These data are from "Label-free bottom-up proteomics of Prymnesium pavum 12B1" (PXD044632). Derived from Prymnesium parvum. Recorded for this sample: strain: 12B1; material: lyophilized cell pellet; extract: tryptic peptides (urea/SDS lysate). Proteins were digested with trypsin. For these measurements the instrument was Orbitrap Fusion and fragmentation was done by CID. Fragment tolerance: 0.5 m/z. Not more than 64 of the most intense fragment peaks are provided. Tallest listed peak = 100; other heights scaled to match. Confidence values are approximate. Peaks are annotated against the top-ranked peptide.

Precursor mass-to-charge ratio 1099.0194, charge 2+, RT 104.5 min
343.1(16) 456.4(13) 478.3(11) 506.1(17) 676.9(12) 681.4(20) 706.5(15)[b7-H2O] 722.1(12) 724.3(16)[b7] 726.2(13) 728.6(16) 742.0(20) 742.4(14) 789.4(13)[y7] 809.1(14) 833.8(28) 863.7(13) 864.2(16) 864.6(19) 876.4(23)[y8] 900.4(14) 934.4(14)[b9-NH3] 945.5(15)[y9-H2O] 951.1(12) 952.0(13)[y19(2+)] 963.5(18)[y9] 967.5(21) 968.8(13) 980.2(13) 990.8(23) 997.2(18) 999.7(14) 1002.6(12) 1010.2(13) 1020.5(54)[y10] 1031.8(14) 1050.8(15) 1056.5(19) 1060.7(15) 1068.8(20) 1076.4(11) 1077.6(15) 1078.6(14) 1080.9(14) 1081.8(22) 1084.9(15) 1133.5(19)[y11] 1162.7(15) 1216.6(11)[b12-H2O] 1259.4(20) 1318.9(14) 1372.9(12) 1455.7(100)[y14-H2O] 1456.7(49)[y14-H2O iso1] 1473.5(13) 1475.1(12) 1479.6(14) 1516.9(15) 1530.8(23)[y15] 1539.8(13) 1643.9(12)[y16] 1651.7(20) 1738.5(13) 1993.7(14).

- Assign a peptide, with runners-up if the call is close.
  YMATSIGLNLLGSSGPDETDR
Certainty: confident
Lower-ranked matches: none found

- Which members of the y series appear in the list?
  y7, y8, y9, y10, y11, y15, y16 and y19.

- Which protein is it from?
  3-hydroxyacyl-[acyl-carrier-protein] dehydratase (AB1Y20_019445, A0AB34JR78), residues 5026 to 5046 (not unique: other genes encoding it, 1).

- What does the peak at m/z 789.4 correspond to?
  That peak, m/z 789.4, is y7: the last 7 residues (GPDETDR), charge 1+.

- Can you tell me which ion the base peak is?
  m/z: 1455.7 | Ion: y14-H2O | Description: the last 14 residues (LNLLGSSGPDETDR), charge 1+ after loss of water